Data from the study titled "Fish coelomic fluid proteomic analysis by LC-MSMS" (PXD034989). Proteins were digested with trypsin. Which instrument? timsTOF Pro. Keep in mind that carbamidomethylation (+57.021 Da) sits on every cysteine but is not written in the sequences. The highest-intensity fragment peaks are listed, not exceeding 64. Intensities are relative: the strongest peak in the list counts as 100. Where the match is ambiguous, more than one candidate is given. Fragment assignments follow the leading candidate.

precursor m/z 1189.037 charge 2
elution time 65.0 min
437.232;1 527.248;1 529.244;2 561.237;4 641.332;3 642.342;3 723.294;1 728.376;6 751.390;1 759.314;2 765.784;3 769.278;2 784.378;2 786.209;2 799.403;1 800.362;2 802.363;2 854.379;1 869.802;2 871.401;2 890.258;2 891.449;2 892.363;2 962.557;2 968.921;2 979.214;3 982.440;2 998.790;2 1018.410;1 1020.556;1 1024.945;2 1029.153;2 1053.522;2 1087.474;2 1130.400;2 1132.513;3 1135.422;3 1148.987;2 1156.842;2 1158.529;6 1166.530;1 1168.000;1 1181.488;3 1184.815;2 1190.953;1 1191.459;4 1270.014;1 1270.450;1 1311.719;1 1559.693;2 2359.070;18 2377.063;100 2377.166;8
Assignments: 641.33 (y7) | 799.40 (y9 +AS) | 1158.53 (y13) | 1559.69 (y17) | 1024.95 (y21 2+) | 527.25 (b5-H2O) | 800.36 (b7-H2O) | 871.40 (b8-H2O) | 2377.06 (p)
Leading candidate: NTISECLACGLGGNMASGPGTGPR
Estimated probability: 90%
Alternatives: none
Chemical formula: C94H157N31O35S3 | Calculated monoisotopic mass: 2376.0620 Da | Matched intensity: 52% | Cleavages seen: 5 of 23 | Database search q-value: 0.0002 | Neutral mass: 2376.059 Da | Residues whose order the peaks leave open: N1-I3, S4-L7, A8-L11, G12-M15, A16-S17, G18-R24